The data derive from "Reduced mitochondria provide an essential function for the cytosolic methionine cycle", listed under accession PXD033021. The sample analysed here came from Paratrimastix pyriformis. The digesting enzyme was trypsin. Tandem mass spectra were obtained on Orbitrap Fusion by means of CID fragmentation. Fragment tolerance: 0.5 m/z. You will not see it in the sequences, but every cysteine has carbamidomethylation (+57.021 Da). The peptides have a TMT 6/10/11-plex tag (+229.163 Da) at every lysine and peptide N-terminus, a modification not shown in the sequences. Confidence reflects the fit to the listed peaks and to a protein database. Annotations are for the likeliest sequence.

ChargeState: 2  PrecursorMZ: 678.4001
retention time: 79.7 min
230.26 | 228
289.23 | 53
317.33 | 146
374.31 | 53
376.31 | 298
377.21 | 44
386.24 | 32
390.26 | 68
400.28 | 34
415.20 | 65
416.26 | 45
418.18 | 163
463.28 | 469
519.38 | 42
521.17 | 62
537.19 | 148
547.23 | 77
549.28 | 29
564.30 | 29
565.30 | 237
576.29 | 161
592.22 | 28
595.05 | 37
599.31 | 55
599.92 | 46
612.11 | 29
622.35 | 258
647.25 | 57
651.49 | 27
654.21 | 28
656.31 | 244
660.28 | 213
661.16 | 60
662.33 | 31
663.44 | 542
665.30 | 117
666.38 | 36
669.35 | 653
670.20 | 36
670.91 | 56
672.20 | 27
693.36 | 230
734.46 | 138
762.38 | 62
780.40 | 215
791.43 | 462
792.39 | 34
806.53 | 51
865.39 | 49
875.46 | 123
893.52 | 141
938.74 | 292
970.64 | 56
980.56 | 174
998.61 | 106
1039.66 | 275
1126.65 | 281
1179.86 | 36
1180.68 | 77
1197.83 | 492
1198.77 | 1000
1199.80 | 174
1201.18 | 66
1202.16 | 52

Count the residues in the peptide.
It has 9 residues.

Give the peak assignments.
289.23,a1
317.33,b1
376.31,y1
377.21,y1 M+1
390.26,a2
400.28,b2-H2O
418.18,b2
463.28,y2
537.19,a3
547.23,b3-H2O
565.30,b3
576.29,y3
622.35,b4
663.44,y4
669.35,precursor-H2O²⁺
693.36,b5
734.46,y5
762.38,b6-H2O
780.40,b6
791.43,y6
792.39,y6 M+1
875.46,b7-H2O
893.52,b7
938.74,y7
980.56,b8
1039.66,y8

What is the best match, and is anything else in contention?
{"STFGASISK": "99%"}

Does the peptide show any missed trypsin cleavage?
Count: 0.

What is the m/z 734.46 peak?
m/z 734.46 is assigned as y5, that is, the last 5 residues (ASISK), charge 1+.